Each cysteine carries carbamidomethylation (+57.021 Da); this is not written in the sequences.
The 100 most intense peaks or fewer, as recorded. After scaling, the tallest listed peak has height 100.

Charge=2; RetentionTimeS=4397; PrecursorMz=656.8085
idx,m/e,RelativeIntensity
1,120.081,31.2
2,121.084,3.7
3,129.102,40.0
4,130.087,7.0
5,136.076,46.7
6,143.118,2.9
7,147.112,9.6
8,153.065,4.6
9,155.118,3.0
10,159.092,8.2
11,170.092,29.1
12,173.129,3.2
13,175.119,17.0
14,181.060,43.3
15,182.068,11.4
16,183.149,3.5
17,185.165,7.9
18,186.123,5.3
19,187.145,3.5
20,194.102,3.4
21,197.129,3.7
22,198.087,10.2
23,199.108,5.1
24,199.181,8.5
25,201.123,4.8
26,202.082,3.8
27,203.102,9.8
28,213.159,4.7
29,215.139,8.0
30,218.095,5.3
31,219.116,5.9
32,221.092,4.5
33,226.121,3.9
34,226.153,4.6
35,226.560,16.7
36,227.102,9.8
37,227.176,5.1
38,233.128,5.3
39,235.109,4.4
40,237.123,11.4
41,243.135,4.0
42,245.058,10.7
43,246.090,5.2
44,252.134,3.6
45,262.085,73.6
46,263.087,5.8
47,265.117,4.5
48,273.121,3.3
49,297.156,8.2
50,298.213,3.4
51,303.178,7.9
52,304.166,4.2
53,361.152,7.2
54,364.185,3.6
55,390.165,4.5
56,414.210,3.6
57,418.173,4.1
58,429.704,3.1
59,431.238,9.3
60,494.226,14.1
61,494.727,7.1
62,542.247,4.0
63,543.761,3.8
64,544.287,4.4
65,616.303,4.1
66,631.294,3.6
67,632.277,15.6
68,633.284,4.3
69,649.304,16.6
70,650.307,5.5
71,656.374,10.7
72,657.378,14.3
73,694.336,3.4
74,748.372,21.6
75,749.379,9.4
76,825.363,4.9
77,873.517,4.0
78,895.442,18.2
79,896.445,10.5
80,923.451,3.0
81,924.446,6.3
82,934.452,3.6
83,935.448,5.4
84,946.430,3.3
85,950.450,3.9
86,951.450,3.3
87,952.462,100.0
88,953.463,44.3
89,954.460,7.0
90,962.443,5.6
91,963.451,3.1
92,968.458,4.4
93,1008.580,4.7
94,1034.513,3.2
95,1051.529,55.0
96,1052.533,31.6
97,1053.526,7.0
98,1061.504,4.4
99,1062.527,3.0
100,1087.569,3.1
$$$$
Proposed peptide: NM[+15.9949]VGFVW[+31.9898]QGAR
Probability correct: 0.90
Modifications: oxidation on M2 and dioxidation on W7; Molecular formula: C57H85N17O17S; Calculated mass: 1311.6030 Da; Mass error: -0.4 ppm; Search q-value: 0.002; Protein: Carbohydrate ABC transporter substrate-binding protein, CUT1 family (Ferpe_0504, H9UAU9); Protein positions: 175-185; Taxon: Fervidobacterium pennivorans
Ions assigned:
- 175.119: y1+
- 303.178: y3+
- 431.238: y4+
- 649.304: y5+
- 748.372: y6+
- 895.442: y7+
- 952.462: y8+
- 1051.529: y9+
- 262.085: b2+
- 361.152: b3+
- 418.173: b4+
- 414.210: y4-NH3+
- 632.277: y5-NH3+
- 1034.513: y9-NH3+
- 198.087: b2-CH4SO+
- 245.058: b2-NH3+
- 297.156: b3-CH4SO+
- 304.166: int(VGF)
- 120.081: F immonium
- 159.092: W immonium
- 121.084: F immonium isotope
- 263.087: b2+ isotope
- 633.284: y5-NH3+ isotope
- 650.307: y5+ isotope
- 749.379: y6+ isotope
- 896.445: y7+ isotope
- 953.463: y8+ isotope
- 954.460: y8+ 2nd isotope
- 1052.533: y9+ isotope

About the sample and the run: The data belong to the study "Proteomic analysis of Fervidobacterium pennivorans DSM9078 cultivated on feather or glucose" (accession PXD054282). Taxon: Fervidobacterium pennivorans DSM 9078. Sample conditions: strain: DSM 9078; genome: CP003260. Enzyme: trypsin. MS used: Orbitrap Exploris 480.